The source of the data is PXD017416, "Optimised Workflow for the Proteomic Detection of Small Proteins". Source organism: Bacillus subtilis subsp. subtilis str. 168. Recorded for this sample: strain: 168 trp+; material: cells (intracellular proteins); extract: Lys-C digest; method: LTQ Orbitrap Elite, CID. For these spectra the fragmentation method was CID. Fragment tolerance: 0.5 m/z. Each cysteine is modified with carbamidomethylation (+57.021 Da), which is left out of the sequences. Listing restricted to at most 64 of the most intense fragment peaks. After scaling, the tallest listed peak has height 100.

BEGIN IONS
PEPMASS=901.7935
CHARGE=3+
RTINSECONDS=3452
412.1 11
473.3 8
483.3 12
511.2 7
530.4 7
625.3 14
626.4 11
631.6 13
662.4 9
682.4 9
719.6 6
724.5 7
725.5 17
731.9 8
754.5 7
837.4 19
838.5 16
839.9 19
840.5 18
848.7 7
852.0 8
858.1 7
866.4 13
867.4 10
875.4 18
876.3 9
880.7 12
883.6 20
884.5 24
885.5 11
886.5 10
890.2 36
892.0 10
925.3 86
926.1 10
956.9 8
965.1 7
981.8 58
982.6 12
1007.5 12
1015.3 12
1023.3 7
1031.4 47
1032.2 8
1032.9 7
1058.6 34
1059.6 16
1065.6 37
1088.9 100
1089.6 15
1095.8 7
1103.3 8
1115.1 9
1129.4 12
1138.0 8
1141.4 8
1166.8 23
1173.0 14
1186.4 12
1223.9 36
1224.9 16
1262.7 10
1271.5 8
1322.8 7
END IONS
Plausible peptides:
* QENGVDVIGISEVTGFPEIMDGRLK | confident, 99%
Chemical formula: C117H191N31O40S
Precursor error: +0.1 ppm
Share of listed intensity explained: 52%
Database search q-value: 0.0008
From protein: Bifunctional purine biosynthesis protein PurH (purH, P12048)
Organism: Bacillus subtilis
Observed mass: 2702.359 Da
Stretches of unproven order: Q1-E2, G9-I10, S11-E12, G15-I19, M20-D21, G22-K25
Ions assigned:
  412.1 b4-NH3
  473.3 y4
  511.2 b5-NH3
  625.3 b6-H2O
  682.4 y12(2+)
  719.6 y6
  724.5 b7-H2O
  731.9 y13(2+)
  837.4 b8-H2O
  839.9 y15(2+)
  884.5 a9
  925.3 y17(2+)
  981.8 y18(2+)
  1007.5 b10-H2O
  1031.4 y19(2+)
  1058.6 y9 or b20(2+)
  1088.9 y20(2+)
  1138.0 y21(2+)
  1166.8 y22(2+)
  1223.9 y23(2+)
  1262.7 y11
  1322.8 b13-H2O